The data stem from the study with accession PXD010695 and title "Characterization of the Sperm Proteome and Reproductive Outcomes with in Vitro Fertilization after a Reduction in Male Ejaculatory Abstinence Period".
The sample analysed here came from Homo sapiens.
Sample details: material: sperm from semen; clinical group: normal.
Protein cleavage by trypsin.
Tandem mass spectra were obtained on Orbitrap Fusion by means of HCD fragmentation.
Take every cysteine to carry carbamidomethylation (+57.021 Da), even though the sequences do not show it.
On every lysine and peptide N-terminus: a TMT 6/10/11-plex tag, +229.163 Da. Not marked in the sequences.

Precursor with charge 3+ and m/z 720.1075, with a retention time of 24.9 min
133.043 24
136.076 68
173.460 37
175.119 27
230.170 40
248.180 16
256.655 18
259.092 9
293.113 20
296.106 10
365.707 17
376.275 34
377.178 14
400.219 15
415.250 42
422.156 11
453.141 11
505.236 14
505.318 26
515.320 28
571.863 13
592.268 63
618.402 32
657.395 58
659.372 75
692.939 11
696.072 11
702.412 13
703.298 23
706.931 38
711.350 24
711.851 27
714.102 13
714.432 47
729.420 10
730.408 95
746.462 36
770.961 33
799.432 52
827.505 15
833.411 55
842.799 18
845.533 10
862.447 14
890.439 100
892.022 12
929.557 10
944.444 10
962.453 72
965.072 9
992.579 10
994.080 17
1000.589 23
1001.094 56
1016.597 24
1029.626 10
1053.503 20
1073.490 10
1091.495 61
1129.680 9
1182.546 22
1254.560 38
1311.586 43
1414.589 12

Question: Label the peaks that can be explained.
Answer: 376.275 = y1; 505.318 = y2; 618.402 = y3; 746.462 = y4; 845.533 = y5; 1016.597 = y7; 1129.680 = y8; 929.557 = y12²⁺; 1029.626 = b5; 515.320 = b5²⁺; 571.863 = b6²⁺; 657.395 = b8²⁺; 706.931 = b9²⁺; 770.961 = b10²⁺; 827.505 = b11²⁺; 892.022 = b12²⁺; 714.102 = precursor-H2O³⁺; 714.432 = precursor-NH3³⁺; 230.170 = cleaved tag

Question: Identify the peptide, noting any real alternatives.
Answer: ALKEEIGNVQLEK
Reliability: 0.99